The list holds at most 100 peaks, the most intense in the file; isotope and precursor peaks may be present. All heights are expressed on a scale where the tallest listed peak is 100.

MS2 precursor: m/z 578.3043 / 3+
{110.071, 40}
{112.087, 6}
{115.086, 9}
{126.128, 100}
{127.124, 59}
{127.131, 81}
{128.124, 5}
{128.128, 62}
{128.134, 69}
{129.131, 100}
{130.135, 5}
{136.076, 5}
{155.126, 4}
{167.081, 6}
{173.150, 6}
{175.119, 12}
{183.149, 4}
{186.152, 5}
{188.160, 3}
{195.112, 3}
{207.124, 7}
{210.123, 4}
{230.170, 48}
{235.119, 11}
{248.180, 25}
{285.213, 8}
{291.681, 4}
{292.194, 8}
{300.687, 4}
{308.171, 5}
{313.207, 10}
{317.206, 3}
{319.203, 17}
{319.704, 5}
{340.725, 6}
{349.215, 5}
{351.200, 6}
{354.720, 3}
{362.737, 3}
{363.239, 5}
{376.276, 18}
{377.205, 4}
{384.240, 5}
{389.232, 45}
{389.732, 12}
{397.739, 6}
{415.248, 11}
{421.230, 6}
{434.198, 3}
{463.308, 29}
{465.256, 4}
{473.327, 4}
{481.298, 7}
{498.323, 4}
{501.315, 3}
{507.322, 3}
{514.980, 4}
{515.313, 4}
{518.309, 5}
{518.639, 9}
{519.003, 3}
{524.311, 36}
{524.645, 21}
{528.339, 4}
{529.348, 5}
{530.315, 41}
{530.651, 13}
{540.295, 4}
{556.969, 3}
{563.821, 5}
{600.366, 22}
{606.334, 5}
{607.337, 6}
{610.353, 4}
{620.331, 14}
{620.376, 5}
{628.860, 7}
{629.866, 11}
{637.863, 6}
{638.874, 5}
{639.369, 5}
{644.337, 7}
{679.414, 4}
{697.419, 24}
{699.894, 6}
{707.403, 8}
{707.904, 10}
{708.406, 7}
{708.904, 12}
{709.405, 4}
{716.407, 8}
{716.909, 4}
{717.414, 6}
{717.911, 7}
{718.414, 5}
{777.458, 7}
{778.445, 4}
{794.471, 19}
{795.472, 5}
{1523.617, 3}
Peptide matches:
  [TMT6plex]-M[Oxidation]PARAS[Phospho]PPHSK[TMT6plex] (99%)
Elemental formula: C66[13C]8H124N19[15N]2O22PS
Monoisotopic mass: 1731.8897 Da
Mass error: +0.8 ppm
Protein's organism: Homo sapiens
Fragment matches: Imm-H = 110.071, Imm-R-NH3 = 112.087, reporter ion = 126.128, reporter ion = 127.124, reporter ion = 127.131, reporter ion = 128.124, reporter ion = 128.128, reporter ion = 128.134, reporter ion = 129.131, reporter ion = 130.135, cleaved tag = 230.170, y3-H2O(2+) = 291.681, y3(2+) = 300.687, y4(2+) = 349.215, b4(2+) = 351.200, y1 = 376.276, b1 = 377.205, y5(2+) = 397.739, b6-H3PO4(2+) = 421.230, y2 = 463.308, b3-CH4SO = 481.298, precursor-CH4SO(3+) = 556.969, y3 = 600.366, y10-H3PO4(2+) = 629.866, y4-H2O = 679.414, y4 = 697.419, y5 = 794.471, y5 M+1 = 795.472

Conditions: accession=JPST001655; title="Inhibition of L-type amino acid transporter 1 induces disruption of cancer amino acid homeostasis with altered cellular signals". Origin (species): Homo sapiens. The sample: material: biliary tract cancer cells; strain: KKU-100; time: 15 min; extract: Fe(III)-IMAC phosphopeptide enrichment. The enzyme used for digestion was trypsin. The experiment used Q Exactive as its mass spectrometer.